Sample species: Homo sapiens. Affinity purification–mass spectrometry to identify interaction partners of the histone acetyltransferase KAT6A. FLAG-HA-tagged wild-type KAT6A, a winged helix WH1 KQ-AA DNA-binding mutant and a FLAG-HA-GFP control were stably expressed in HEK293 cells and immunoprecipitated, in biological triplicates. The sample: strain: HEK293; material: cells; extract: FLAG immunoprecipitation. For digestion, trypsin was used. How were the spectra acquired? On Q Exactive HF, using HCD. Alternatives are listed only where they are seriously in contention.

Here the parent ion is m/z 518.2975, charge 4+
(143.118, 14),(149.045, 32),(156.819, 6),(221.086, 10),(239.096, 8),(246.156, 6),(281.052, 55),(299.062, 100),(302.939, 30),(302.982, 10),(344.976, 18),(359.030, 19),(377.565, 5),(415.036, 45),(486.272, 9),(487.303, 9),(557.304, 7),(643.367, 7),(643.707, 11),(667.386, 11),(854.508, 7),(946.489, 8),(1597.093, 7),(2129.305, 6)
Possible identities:
#1 AATRLQELLKTTQEQLAR, probability 60%
#2 another sequence or form, probability 40%
Precursor neutral mass: 2069.161 Da
Assignments: 246.16 -> y2 | 487.30 -> y4 | 946.49 -> y8 | 643.37 -> y16^3 | 643.71 -> y16^3 iso1